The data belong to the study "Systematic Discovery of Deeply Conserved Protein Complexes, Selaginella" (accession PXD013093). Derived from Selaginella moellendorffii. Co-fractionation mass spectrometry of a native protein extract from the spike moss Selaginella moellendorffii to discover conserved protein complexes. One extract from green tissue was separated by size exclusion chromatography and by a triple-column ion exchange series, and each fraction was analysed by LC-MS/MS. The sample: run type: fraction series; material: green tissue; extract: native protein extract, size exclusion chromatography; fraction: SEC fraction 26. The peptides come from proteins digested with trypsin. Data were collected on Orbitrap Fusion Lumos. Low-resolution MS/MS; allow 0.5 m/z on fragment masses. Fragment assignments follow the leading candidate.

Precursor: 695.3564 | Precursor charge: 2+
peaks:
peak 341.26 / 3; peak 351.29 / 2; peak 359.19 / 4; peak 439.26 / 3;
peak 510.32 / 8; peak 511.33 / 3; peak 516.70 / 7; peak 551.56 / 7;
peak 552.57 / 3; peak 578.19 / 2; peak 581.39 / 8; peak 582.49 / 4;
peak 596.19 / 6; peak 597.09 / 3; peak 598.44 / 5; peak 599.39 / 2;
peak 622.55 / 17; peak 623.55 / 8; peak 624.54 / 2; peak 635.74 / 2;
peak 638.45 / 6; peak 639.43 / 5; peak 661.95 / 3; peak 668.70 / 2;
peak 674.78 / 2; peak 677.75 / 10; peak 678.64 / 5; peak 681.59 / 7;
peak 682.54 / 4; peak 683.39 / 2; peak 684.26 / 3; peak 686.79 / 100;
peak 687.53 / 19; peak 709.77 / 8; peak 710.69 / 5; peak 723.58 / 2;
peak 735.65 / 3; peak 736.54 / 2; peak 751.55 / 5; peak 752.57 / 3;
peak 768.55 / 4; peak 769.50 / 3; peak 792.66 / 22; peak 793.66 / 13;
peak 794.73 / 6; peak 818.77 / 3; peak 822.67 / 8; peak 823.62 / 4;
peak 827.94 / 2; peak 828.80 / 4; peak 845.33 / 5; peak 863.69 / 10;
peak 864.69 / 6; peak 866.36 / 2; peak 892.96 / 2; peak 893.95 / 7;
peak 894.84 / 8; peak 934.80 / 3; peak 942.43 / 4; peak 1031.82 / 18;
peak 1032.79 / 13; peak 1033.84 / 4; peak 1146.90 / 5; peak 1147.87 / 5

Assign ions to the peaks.
ion	m/z
b3-H2O	341.26
y3	351.29
b3	359.19
b4-NH3	439.26
b5-NH3	510.32
b5-NH3 isotope	511.33
y5	551.56
y5 isotope	552.57
b6-NH3	581.39
b6-NH3 isotope	582.49
b6	598.44
b6 isotope	599.39
y6	622.55
y6 isotope	623.55
b7-NH3	638.45
p-H2O++	686.79
y7	735.65
b8-NH3	751.55
b8-NH3 isotope	752.57
b8	768.55
y8	792.66
y8 isotope	793.66
y9	863.69
y9 isotope	864.69
y11	1031.82
y11 isotope	1032.79

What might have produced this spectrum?
* QDDPAAGIASLFGK (confidence 99%)

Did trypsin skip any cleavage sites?
Zero.

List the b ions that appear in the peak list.
b3, b6 and b8.

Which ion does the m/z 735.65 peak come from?
m/z 735.65 is y7: the last 7 residues (IASLFGK), charge 1+.